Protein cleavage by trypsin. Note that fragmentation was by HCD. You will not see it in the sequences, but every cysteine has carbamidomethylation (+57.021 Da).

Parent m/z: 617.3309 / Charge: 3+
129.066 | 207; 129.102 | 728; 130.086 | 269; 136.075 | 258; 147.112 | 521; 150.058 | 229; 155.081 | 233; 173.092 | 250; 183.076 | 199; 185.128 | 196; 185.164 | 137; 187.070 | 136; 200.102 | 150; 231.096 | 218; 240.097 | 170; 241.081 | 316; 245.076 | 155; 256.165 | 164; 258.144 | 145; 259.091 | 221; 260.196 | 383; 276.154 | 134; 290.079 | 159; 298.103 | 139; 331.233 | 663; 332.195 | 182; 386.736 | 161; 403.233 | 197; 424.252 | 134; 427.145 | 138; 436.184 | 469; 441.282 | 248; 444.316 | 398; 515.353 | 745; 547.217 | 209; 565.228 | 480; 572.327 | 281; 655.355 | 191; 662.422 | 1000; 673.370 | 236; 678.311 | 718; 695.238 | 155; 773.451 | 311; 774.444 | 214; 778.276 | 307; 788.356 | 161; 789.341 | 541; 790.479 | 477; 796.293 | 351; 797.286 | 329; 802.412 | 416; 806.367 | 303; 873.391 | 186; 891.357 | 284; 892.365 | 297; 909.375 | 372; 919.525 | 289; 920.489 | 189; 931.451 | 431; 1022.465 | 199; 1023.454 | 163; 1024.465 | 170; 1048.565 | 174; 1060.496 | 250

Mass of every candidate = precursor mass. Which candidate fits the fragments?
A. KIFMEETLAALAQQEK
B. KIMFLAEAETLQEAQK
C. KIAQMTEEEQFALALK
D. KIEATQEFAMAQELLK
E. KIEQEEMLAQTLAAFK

C, that is, KIAQMTEEEQFALALK. Matched b and y ions per candidate: 2 for A, 1 for B, 15 for C, 2 for D and 1 for E.

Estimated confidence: 0.99
Peak annotations: 147.11 y1 | 260.20 y2 | 331.23 y3 | 444.32 y4 | 515.35 y5 | 662.42 y6 | 790.48 y7 | 919.53 y8 | 1048.57 y9 | 441.28 b4 | 572.33 b5 | 673.37 b6 | 802.41 b7 | 931.45 b8 | 1060.50 b9 | 129.10 y1-H2O | 130.09 y1-NH3 | 773.45 y7-NH3 | 424.25 b4-NH3 | 655.36 b6-H2O | 256.17 internal ALA | 332.20 internal FAL | 403.23 internal FALA